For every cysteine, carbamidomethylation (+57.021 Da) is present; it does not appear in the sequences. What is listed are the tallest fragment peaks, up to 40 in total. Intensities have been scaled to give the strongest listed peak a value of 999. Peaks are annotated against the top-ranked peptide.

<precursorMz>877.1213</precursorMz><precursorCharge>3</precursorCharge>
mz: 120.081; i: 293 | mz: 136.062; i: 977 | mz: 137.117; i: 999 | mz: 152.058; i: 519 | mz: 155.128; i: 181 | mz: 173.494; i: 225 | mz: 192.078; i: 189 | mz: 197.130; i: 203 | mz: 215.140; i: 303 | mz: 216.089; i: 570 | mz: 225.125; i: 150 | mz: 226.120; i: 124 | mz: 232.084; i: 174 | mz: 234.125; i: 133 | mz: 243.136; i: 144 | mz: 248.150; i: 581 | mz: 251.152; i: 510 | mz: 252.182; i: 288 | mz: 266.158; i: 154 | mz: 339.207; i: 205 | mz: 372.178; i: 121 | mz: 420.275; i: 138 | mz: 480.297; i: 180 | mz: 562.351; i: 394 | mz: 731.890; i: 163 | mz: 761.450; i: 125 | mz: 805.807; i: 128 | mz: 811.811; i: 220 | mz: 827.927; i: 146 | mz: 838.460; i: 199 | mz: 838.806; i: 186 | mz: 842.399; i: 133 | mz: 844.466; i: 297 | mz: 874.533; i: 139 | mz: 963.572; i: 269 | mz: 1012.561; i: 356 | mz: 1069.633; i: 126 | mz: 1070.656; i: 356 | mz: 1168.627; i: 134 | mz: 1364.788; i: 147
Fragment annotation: nothing assigned
Proposed sequence: not identified

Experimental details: Source species: Homo sapiens. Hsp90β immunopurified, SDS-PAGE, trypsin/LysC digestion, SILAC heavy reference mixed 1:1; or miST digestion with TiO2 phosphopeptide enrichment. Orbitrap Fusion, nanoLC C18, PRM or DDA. The spectra were recorded on Orbitrap Fusion.